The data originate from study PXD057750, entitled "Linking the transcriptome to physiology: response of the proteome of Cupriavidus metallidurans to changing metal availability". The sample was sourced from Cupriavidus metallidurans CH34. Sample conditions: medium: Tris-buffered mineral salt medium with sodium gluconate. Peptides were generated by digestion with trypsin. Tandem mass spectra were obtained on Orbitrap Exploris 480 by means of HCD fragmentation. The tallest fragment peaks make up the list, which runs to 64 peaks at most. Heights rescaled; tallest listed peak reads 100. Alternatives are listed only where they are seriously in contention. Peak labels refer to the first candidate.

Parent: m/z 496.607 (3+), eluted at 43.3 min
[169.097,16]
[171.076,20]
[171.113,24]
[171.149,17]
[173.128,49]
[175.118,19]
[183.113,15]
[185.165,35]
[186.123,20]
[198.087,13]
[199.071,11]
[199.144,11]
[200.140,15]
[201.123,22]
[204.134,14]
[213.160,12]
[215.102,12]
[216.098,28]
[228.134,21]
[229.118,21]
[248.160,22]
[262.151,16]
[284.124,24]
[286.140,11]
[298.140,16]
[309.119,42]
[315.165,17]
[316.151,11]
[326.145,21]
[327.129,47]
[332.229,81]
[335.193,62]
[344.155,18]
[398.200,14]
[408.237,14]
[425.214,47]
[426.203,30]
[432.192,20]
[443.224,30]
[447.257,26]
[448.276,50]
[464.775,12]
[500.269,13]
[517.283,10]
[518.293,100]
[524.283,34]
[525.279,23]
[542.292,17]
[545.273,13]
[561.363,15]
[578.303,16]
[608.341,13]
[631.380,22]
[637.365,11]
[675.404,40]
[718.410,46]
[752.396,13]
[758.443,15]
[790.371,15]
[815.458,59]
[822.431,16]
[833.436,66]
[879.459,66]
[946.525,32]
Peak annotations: 204.134 (y1 +K(cam)); 332.229 (y2 +K); 447.257 (y3 +D); 518.293 (y4 +A); 631.380 (y5 +I); 718.410 (y6 +S); 833.436 (y7 +D); 946.525 (y8 +I); 216.098 (b2 +QS); 344.155 (b3 +Q); 443.224 (b4 +V); 542.292 (b5 +V); 186.123 (y1-H2O); 198.087 (b2-H2O); 199.071 (b2-NH3); 326.145 (b3-H2O); 327.129 (b3-NH3); 425.214 (b4-H2O); 426.203 (b4-NH3); 524.283 (b5-H2O); 637.365 (b6-H2O); 752.396 (b7-H2O); 171.149 (internal VV-CO); 173.128 (internal SI-CO); 183.113 (internal SI-H2O); 185.165 (internal VI-CO); 199.144 (internal VV); 200.140 (internal QV-CO); 201.123 (internal SI); 213.160 (internal VI); 228.134 (internal QV); 229.118 (internal ID); 298.140 (internal IDS-H2O); 315.165 (internal SQV); 316.151 (internal IDS)
Suggested sequence: QSQVVIDSIADKK(cam), probability 45%; alternatively QSQVVIDSIADK(cam)K, probability 30%
Same sequence; the site is what is uncertain.
Precursor neutral mass: 1486.799 Da